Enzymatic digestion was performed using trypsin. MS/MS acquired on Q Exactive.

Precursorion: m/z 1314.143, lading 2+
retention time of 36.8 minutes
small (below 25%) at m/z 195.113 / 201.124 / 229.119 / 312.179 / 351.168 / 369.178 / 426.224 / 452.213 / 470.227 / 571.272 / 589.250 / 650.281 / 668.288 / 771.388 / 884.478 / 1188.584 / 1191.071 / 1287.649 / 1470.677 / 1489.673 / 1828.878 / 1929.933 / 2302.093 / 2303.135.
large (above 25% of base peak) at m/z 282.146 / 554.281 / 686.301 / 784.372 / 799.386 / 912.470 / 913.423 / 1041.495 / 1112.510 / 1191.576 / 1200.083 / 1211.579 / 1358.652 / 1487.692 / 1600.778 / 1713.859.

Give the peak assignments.
312.179 y2, 426.224 y3, 554.281 y4, 784.372 y6, 913.423 y7, 1112.510 y9, 1211.579 y10, 1358.652 y11, 1487.692 y12, 1600.778 y13, 1713.859 y14, 1828.878 y15, 1929.933 y16, 2302.093 y20, 1200.083 y21^2, 229.119 b2, 799.386 b8, 1470.677 y12-NH3, 1191.071 y21-H2O^2, 1191.576 y21-NH3^2, 201.124 a2, 771.388 a8, 195.113 PP internal, 282.146 PPS internal, 369.178 PPSS internal, 470.227 PPSST internal, 571.272 PPSSTT internal, 589.250 PSSTTD internal

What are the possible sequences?
- EVPPSSTTDLIEFVAQETEQNHR [0.99]